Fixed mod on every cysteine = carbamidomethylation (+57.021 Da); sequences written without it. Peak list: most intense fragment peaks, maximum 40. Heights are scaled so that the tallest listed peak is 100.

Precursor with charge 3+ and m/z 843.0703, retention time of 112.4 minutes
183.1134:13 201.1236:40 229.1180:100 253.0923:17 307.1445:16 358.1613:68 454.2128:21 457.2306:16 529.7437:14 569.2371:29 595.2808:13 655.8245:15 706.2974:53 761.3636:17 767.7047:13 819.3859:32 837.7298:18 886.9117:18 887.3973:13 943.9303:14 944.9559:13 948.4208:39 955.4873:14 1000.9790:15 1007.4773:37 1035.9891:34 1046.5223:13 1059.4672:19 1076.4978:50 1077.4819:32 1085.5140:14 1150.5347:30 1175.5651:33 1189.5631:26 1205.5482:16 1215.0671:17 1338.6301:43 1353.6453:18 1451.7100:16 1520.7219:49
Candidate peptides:
1. VEEVALNHDPAYIQEIHDFCK: 0.99
Modifications: only the fixed ones
Formula: C112H167N29O36S
Calculated monoisotopic mass: 2526.1849 Da
Error: +1.6 ppm
Protein: Acetoin utilization protein (acuC2, O67877)
Location: 53-73
Ion assignments: 229.1180 [b2]; 358.1613 [b3]; 706.2974 [y5]; 1076.4978 [y8]; 1520.7219 [y12]; 1338.6301 [b12]; 201.1236 [a2]; 948.4208 [y7]; 1007.4773 [b9]; 1035.9891 [y17^2+]; 1175.5651 [b11]; 819.3859 [y6]; 569.2371 [y4]; 1189.5631 [y9]; 454.2128 [y3]; 1059.4672 [y8-NH3]; 886.9117 [y14^2+]; 253.0923 [internal HD]; 1451.7100 [b13]; 457.2306 [b4]; 1205.5482 [y20-H2O^2+]; 307.1445 [y2]; 529.7437 [y8-H2O^2+]; 943.9303 [y15^2+]; 1085.5140 [y18^2+]; 595.2808 [y9^2+]

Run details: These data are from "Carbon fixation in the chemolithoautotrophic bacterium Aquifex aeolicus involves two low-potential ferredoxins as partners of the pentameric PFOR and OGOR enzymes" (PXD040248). The material is from Aquifex aeolicus. Recorded for this sample: strain: VF5; material: cells; medium: SME mineral medium with H2/CO2 and thiosulfate; time: late exponential phase; extract: soluble fraction. The protein sample was treated with trypsin for digestion. Instrument: Q Exactive (fragmentation by HCD).